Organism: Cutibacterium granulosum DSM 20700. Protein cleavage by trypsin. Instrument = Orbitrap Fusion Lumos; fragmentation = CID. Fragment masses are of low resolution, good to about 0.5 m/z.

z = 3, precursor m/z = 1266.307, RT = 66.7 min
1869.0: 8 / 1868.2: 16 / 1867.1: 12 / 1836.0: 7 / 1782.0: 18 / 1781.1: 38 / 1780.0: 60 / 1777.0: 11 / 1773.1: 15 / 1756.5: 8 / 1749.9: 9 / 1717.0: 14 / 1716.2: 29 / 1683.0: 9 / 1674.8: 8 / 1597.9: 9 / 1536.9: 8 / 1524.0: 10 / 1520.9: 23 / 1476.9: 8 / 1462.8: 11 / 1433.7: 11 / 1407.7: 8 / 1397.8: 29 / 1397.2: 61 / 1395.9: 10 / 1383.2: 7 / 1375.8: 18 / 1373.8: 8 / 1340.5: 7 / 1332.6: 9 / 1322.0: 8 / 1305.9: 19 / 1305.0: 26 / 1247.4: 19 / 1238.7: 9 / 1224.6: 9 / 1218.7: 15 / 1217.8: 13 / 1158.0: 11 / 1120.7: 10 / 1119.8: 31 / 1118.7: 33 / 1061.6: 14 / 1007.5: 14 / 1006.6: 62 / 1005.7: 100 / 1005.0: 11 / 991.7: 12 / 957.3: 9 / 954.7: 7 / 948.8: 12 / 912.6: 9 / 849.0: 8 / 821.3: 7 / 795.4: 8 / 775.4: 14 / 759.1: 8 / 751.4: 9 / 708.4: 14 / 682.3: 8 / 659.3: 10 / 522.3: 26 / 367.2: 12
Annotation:
- y8, 1005.7
- y8 isotope, 1006.6
- b29++, 1397.2
- y16, 1780.0
- y16 isotope, 1781.1
- y9, 1118.7
- y34++, 1716.2
- y4, 522.3
- b26++, 1247.4
- y12, 1375.8
- y17 isotope, 1868.2
- y5, 708.4
- b11-H2O, 1061.6
- y10, 1217.8
- y17, 1867.1
- b3, 367.2
- y13, 1462.8
- b13++, 659.3
- y30++, 1524.0
- b7, 751.4
- y15, 1683.0
- y6, 795.4
- b28++, 1340.5
Candidate: TQHPTADGGTITHDGLAVSASPYGSASVLPISWAYIR
Reliability: 0.90
Molecular formula: C169H258N46O54; Monoisotopic mass: 3795.8857 Da; Matched intensity: 55%; Cleavages seen: 15 of 36; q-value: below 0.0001